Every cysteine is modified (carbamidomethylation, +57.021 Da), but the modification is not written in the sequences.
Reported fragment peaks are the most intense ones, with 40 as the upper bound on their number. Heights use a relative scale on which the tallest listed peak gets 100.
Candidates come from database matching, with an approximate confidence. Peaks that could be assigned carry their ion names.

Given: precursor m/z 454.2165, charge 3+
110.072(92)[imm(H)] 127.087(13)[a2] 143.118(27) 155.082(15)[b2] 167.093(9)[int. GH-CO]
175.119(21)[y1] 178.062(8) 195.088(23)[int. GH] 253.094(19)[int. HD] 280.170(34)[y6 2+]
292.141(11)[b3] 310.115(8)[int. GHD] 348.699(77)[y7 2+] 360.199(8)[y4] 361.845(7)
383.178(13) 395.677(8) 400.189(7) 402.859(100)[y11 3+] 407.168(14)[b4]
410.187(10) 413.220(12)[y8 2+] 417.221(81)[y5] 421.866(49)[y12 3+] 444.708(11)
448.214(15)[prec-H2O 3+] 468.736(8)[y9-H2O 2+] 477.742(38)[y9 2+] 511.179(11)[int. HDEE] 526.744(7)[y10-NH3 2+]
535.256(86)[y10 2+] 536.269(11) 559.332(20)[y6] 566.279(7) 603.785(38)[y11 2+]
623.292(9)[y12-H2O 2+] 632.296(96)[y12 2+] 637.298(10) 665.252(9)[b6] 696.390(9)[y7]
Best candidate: PGHDEEHK[Methyl]GGAGR
Est. probability: 90%
Mods: methylation on K8; Elemental formula: C55H85N21O20; Calculated mass: 1359.6280 Da; Precursor mass error: -0.2 ppm; Explained intensity: 89%; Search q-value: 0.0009; Protein: Uncharacterized protein (Esi_0020_0174, D8LI04); Protein positions: 2-14; Order taken from the database: G10-G12

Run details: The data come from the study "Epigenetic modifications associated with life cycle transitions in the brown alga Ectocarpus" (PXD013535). Sample source (organism): Ectocarpus siliculosus. Sample conditions: strain: Ec32; material: histones from isolated nuclei; extract: acid-extracted histones, SDS-PAGE gel band, protease digest. Digestion was done with trypsin. Instrument = Q Exactive HF-X; fragmentation = HCD.